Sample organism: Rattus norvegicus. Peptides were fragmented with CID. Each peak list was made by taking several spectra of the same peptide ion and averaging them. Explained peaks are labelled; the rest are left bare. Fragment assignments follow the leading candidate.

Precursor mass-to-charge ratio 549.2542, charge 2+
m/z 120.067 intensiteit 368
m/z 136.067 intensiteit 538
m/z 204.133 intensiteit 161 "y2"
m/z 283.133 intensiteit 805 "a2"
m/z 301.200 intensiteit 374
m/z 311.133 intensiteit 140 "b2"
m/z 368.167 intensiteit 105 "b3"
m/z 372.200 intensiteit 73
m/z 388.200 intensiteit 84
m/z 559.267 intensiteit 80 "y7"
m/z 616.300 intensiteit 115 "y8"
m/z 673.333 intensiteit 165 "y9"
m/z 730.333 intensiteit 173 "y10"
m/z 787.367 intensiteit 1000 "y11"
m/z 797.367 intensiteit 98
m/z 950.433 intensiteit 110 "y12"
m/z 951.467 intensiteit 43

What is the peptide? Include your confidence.
FYGGGGGGGSPGK, probability 99%